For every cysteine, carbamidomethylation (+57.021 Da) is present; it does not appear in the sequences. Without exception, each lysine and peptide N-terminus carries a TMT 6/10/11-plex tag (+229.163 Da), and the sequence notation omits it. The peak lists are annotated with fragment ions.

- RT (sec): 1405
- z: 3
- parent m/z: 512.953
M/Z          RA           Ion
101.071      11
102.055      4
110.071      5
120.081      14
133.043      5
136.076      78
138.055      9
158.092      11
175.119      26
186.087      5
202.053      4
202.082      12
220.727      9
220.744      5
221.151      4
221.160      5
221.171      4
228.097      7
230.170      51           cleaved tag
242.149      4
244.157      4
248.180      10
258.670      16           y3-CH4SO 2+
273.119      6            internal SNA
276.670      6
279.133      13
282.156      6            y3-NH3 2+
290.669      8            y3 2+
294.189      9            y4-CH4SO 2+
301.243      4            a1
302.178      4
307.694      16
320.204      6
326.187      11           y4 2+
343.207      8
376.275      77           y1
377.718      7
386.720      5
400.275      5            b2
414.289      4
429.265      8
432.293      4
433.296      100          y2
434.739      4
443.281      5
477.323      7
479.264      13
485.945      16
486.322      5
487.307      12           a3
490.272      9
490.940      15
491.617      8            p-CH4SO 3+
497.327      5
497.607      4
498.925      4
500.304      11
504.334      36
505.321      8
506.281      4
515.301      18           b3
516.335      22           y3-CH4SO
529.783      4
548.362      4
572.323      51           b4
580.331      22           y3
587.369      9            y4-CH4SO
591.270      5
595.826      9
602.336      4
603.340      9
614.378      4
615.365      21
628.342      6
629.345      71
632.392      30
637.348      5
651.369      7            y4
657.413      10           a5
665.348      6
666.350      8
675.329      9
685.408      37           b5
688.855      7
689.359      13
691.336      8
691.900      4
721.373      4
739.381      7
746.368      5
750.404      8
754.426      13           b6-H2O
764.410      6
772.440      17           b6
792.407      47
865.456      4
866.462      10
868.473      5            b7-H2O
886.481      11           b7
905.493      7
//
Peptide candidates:
1. VADGLSNAM[+15.9949]GK, very strong
Molecular formula: C59[13C]8H115N15[15N]2O21S
Monoisotopic mass: 1535.8383 Da
Bond coverage: 9 of 10
Protein: Transcriptional regulator (DQK91_02595, A0A6P1ZN94)
Measured neutral mass: 1535.837 Da
Order taken from the database: V1-A2

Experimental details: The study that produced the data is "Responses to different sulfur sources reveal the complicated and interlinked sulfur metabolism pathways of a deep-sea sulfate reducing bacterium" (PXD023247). The sample under study is from Oceanidesulfovibrio marinus. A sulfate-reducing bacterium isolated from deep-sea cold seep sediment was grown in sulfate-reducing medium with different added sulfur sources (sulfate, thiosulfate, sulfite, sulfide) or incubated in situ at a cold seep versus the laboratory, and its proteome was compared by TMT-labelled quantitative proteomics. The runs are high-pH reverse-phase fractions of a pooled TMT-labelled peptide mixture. Sample conditions: run type: fraction series; strain: CS1; material: cells. Cleavage enzyme: trypsin. How were the spectra acquired? On Q Exactive Plus, using HCD.